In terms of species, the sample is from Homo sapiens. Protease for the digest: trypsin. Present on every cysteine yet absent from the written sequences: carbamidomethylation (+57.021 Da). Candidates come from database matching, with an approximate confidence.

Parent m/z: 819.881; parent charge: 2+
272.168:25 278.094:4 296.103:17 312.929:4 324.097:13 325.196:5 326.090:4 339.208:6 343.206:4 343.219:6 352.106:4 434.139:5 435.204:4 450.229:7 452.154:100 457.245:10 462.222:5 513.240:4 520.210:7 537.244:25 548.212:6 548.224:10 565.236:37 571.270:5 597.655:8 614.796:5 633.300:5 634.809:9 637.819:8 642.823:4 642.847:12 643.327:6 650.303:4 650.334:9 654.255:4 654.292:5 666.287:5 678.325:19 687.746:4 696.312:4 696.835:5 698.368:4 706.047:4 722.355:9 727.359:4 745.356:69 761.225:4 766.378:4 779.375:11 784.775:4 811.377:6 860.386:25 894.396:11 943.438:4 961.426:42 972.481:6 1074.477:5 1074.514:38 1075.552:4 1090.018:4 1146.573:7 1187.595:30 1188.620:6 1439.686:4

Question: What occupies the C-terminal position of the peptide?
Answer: Arginine, R.

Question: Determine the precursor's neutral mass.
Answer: In daltons, 1637.747, from (m/z − 1.00728) × 2.

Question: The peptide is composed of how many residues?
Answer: A total of 13 residues.

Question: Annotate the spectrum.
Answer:
ion	m/z
b3	452.15
y6	745.36
y8	961.43
y9	1074.51
b4	565.24
y10	1187.60
y7	860.39
y2	272.17
a4	537.24
b5	678.33
a2	296.10
b2	324.10
b6	779.38
b7	894.40
b4-NH3	548.21
precursor-NH3^2	811.38
b3-H2O	434.14
y6-H2O	727.36
y8-H2O	943.44

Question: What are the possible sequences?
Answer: {"CYQILTDPNFDPR": 0.99}

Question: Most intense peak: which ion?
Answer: m/z 452.154 is b3: the first 3 residues (CYQ), charge 1+.